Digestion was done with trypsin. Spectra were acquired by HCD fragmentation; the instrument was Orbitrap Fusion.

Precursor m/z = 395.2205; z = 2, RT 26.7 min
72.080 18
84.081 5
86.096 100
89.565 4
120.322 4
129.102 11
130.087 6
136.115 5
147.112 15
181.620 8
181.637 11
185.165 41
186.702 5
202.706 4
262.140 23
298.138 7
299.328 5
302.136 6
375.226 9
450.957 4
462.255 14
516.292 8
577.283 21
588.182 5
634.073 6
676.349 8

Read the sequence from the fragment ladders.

Precursor record: m/z 395.2205 | charge 2+ | neutral mass 788.426 Da.

y series | from C-terminus | start H2O + H+ (19.018):
y1 147.112: +128.094 = K
y2 262.140: +115.028 = D
y3 375.226: +113.086 = L/I
y4 462.255: +87.029 = S
y5 577.283: +115.028 = D
y6 676.349: +99.066 = V
Difference between MH+ and the last y ion: 113.08 = L/I

LVDSLDK is the matched peptide, and its calculated mass is 788.428 Da. The mass differences alone cannot distinguish L from I.

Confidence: 99%
Fragment matches: L/I immonium at 86.096; a2 at 185.165; y2 at 262.140; y5 at 577.283; V immonium at 72.080; y1 at 147.112; y4 at 462.255; y1-H2O at 129.102; y3 at 375.226; y6 at 676.349; VDS internal at 302.136; y1-NH3 at 130.087; K-NH3 immonium at 84.081